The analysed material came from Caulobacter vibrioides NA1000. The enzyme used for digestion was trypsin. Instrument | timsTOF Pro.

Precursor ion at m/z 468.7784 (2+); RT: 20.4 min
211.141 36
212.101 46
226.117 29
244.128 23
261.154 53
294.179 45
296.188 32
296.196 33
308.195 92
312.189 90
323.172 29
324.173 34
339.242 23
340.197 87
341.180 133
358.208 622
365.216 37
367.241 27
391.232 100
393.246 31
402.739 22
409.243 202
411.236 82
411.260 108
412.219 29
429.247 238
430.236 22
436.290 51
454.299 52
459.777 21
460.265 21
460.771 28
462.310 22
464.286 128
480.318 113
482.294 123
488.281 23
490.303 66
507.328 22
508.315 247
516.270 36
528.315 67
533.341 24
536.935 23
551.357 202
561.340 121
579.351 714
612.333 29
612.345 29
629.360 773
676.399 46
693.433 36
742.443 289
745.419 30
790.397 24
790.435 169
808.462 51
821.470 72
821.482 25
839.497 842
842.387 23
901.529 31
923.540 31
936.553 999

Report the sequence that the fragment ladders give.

Since the precursor at m/z 468.7784 has charge 2+, its neutral mass is 935.542 Da.

y-ion ladder, read starting at the C-terminus, from H2O plus a proton (19.018):
y2 261.154: +242.136 = a gap that may be E + L/I, or K + N (this step gives no order)
y3 358.208: +97.054 = P
y4 429.247: +71.039 = A
y5 528.315: +99.068 = V
y6 629.360: +101.045 = T
y7 742.443: +113.083 = L/I
y8 839.497: +97.054 = P
Subtract the last y ion from the whole peptide (MH+): 97.05 = P

b ions, from the N-terminus, starting at a proton (1.007):
b(n) 308.195: +307.188 = a gap of unknown composition
b(n) 409.243: +101.048 = T
b(n) 508.315: +99.072 = V
b(n) 579.351: +71.036 = A
b(n) 676.399: +97.048 = P
b(n) 790.435: +114.036 = N
Final b -> MH+ less water: 128.10 = K

Spectrum assigned to PPITVAPNK (calc. 935.544 Da). These steps cannot tell L from I.

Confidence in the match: secure
Peak identities:
- y2, 261.154
- y3, 358.208
- y4, 429.247
- y5, 528.315
- y6, 629.360
- y7, 742.443
- y8, 839.497
- b3, 308.195
- b4, 409.243
- b5, 508.315
- b6, 579.351
- b7, 676.399
- b8, 790.435
- y2-NH3, 244.128
- y3-H2O, 340.197
- y3-NH3, 341.180
- y4-H2O, 411.236
- y4-NH3, 412.219
- y6-NH3, 612.333
- y8-H2O, 821.482
- b4-H2O, 391.232
- b5-H2O, 490.303
- b6-H2O, 561.340
- a5, 480.318
- a6, 551.357
- precursor-H2O²⁺, 459.777
- precursor-NH3²⁺, 460.265
- precursor, 936.553
- PN internal, 212.101
- PIT-H2O internal, 294.179
- PIT internal, 312.189
- PITV internal, 411.260
- PITVA internal, 482.294